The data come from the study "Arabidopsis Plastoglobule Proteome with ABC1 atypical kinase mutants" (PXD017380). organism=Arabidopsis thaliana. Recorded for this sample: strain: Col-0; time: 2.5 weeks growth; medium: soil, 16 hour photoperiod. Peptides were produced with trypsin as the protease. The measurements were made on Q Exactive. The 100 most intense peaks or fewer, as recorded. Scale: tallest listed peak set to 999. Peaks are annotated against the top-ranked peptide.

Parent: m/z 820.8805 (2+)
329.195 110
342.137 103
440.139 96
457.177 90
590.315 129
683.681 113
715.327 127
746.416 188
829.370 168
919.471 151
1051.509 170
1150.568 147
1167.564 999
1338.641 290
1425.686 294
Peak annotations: 715.327 is y6; 829.370 is y7; 1167.564 is y10; 1338.641 is y12; 342.137 is b4-H2O
Peptide call: NTSGNPLQNHSLETE [highly likely, 90%]
PTMs: none
Formula: C66H105N21O28
Monoisotopic mass: 1639.7438 Da
Precursor error: +1.6 ppm
Backbone bonds with an ion: 4 of 14
Order not fixed by the main ion series: N1-S3, G4-N5, P6-Q8, H10-E15